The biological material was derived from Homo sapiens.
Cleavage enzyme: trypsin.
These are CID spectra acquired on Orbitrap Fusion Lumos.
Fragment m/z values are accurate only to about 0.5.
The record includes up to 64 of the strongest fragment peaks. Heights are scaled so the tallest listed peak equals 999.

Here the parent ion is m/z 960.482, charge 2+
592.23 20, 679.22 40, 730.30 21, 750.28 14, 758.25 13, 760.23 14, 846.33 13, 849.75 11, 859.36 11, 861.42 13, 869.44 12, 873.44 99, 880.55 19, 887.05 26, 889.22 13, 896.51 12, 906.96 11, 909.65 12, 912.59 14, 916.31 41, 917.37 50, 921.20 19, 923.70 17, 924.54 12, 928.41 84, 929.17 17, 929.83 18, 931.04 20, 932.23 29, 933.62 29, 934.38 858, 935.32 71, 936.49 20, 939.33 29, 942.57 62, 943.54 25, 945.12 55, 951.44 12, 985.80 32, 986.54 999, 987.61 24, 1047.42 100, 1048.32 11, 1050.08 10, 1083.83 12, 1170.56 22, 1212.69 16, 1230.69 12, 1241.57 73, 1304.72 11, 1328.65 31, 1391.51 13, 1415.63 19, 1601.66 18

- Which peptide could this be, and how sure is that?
  (tmt)-GLESGSLIPSASSWNGE
Probability: 0.99
Runners-up: nothing close

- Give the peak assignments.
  {"y5": 592.23, "y6": 679.22, "y7": 750.28, "b7": 873.44, "y9-H2O": 916.31, "y9-NH3": 917.37, "y9": 934.38, "y9 isotope": 935.32, "b8": 986.54, "b8 isotope": 987.61, "y10": 1047.42, "y10 isotope": 1048.32, "b10": 1170.56, "b11": 1241.57, "b12": 1328.65}

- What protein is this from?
  Interferon-induced protein with tetratricopeptide repeats 2 (IFIT2, P09913), residues 456 to 472.

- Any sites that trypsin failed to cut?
  It has none.